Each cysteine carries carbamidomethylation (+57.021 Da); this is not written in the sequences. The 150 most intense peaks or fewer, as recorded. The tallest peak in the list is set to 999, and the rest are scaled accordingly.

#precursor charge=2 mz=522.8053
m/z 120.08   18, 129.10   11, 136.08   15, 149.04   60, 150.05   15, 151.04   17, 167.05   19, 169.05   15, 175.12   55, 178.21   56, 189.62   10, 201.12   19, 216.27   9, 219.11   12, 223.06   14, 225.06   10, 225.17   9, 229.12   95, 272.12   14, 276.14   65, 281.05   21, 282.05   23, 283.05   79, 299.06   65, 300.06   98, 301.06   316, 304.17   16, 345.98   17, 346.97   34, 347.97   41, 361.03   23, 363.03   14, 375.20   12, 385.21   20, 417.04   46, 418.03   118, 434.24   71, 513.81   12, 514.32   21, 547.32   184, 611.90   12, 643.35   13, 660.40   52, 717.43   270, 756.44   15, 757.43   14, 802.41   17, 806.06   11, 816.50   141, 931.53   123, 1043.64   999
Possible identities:
- IDVGILTTGR 99%
Mods: none
Formula: C45H81N13O15
Calculated mass: 1043.5975 Da
Cleavages seen: 7 of 9
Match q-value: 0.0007
Source protein: DNA replication licensing factor MCM4 (LOC113503128, A0A7E5WIZ7)
Position in protein: 778-787
Order not fixed by the main ion series: T7-G9
What each peak is:
175.12 y1
201.12 a2
229.12 b2
272.12 int. DVG
385.21 b4
434.24 y4
513.81 parent-H2O²⁺
547.32 y5
660.40 y6
717.43 y7
816.50 y8
931.53 y9

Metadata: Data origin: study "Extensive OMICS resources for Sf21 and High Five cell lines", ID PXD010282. The study covers Spodoptera frugiperda and Trichoplusia ni. Sample conditions: strain: High Five; material: cells; extract: tryptic peptides, high pH reversed-phase prefractionated; method: MaxQuant Andromeda peak list, HCD FTMS. The digesting enzyme was trypsin. Fragment peaks have been charge-reduced to 1+ wherever their charge could be determined.